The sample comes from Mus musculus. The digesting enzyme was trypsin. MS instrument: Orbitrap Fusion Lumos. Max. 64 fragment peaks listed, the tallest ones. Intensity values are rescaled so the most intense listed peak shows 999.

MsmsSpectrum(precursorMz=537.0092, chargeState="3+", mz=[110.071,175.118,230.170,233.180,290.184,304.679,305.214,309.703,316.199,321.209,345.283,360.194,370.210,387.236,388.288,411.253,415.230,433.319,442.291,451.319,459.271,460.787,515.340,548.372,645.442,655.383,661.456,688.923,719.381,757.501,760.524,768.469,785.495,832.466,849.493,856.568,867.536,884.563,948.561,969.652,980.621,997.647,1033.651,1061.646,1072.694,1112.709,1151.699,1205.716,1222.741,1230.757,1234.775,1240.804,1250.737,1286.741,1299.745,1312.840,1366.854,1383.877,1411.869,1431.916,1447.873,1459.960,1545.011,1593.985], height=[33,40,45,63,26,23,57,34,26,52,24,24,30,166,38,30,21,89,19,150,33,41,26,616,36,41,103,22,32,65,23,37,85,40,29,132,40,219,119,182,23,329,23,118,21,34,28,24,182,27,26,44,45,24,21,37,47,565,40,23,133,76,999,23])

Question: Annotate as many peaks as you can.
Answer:
548.372 → y2
997.647 → b6-64
884.563 → b5-64
451.319 → y1
948.561 → b5
1061.646 → b6
661.456 → y3
433.319 → a1
785.495 → b4-64
305.214 → intact tag
832.466 → b4-17
719.381 → b3-17
849.493 → b4
360.194 → b3-17^2
760.524 → y4
1033.651 → a6
304.679 → b2^2

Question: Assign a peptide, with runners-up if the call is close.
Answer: [+304.2071]-RM[+15.9949]QLVLPK[+304.2071]
Match probability: 99%

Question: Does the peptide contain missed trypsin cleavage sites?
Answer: Total missed: 1 (after R1).

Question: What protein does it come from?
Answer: Glia-derived nexin (Serpine2, Q07235), residues 288 to 295.